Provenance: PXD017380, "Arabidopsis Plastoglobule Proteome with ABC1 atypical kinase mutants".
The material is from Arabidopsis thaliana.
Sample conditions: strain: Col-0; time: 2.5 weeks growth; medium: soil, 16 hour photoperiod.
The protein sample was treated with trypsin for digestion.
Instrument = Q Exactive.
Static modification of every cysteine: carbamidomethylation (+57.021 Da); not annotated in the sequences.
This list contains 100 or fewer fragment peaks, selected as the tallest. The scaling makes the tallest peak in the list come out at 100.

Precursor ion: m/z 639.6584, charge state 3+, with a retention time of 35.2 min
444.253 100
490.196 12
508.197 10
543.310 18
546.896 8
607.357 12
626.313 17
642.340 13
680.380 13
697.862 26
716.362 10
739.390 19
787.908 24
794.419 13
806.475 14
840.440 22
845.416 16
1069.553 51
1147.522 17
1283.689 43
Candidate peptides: {"NLDYQTLFQNHVPAEK": "almost certain, 99%"}
Chemical formula: C86H129N23O27 | Calculated mass: 1915.9428 Da | Precursor error: +5.5 ppm | Share of listed intensity explained: 69% | Bond coverage: 8 of 15 | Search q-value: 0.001 | Order not fixed by the main ion series: N1-L2, Y4-Q5, T6-L7, F8-Q9, P13-K16
Fragment assignments: [(444.25, "y4"), (543.31, "y5"), (642.34, "y11++"), (680.38, "y6"), (697.86, "y12-NH3++"), (787.91, "y13++"), (794.42, "y7"), (845.42, "y14++"), (1069.55, "y9"), (1283.69, "y11")]